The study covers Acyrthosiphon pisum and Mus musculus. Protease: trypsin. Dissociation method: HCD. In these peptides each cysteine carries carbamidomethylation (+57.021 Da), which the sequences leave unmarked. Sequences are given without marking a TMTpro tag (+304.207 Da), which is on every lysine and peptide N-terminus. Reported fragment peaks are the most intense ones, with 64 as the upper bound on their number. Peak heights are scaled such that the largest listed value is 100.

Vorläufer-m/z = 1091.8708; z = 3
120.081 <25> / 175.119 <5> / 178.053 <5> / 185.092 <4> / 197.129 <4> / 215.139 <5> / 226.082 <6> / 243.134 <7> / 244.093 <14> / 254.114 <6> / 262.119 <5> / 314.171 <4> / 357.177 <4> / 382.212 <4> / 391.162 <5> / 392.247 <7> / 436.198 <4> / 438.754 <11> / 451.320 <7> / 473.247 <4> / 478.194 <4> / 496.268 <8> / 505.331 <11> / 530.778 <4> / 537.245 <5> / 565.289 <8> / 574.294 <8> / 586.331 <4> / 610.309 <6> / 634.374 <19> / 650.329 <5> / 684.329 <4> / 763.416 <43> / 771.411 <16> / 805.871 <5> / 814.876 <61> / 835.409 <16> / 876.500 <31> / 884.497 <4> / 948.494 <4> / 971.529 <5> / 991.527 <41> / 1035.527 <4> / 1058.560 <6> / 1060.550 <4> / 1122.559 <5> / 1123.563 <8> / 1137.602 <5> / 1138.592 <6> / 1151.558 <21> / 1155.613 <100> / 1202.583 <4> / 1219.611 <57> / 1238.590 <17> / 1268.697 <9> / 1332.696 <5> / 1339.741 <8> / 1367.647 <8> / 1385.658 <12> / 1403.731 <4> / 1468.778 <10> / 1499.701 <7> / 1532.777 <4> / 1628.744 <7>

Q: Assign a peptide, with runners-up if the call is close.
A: SIEELDCSFNEIEALPSSIGQLTNM(+15.99)R
Match probability: 0.99
Competing matches: none close

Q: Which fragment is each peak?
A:
y1	175.119
y3	436.198
y4	537.245
y5	650.329
y7	835.409
y8	948.494
y9	1035.527
y10	1122.559
y11	1219.611
y11++	610.309
y12	1332.696
y13	1403.731
y14	1532.777
b1	392.247
b2	505.331
b3	634.374
b4	763.416
b5	876.500
b6	991.527
b7	1151.558
b8	1238.590
b9	1385.658
b10	1499.701
b11	1628.744
y4-CH4SO	473.247
y5-CH4SO	586.331
y7-CH4SO	771.411
y8-CH4SO	884.497
y9-CH4SO	971.529
y10-CH4SO	1058.560
y11-CH4SO	1155.613
y11-NH3	1202.583
y12-CH4SO	1268.697
y13-CH4SO	1339.741
y14-CH4SO	1468.778
b9-H2O	1367.647
a7	1123.563
internal PS	185.092
internal LT-H2O	197.129
internal LT	215.139
internal NE-H2O	226.082
internal IE	243.134
internal NE	244.093
internal FN	262.119
internal IEA	314.171
internal NEI	357.177
internal FNE	391.162
internal SFNE	478.194
F immonium	120.081